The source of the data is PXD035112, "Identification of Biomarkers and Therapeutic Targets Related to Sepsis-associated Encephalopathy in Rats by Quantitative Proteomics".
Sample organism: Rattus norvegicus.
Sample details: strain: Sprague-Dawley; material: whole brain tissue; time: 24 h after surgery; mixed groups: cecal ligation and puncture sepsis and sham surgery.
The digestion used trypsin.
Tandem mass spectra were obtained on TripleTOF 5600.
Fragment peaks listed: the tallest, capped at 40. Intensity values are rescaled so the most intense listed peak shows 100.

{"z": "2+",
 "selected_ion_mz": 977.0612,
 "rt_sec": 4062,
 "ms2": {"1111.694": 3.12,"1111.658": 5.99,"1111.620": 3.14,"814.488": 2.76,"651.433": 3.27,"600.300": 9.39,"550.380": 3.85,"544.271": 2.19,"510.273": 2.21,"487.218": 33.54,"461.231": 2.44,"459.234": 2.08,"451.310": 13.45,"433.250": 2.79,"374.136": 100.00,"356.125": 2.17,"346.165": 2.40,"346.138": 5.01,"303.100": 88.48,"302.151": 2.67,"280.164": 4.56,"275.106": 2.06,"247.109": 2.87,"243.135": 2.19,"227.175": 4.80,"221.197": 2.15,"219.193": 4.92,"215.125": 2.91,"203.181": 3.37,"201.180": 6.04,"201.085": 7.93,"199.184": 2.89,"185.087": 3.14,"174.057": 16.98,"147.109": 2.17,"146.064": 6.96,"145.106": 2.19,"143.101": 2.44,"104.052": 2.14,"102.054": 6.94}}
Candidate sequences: {"(ac)-MEALILEPSLYTVK(itraq8)": "firm"}
Modifications: acetylation on the N-terminus and an iTRAQ 8-plex tag on K14
Share of listed intensity explained: 83%
Bond coverage: 10 of 13
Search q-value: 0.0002
Source protein: Coatomer subunit zeta (Copz1, A0A8I6A7F9)
Position in protein: 1-14
Protein's organism: Rattus norvegicus
Order not fixed by the main ion series: L6-E7, P8-L10
Fragment assignments:
m/z 102.054: immonium E
m/z 104.052: immonium M
m/z 146.064: a1
m/z 174.057: b1
m/z 201.085: int EA
m/z 227.175: int LI
m/z 275.106: a2
m/z 303.100: b2
m/z 346.138: a3
m/z 356.125: b3-H2O
m/z 374.136: b3
m/z 451.310: y1
m/z 487.218: b4
m/z 550.380: y2
m/z 600.300: b5
m/z 651.433: y3
m/z 814.488: y4
m/z 1111.658: y7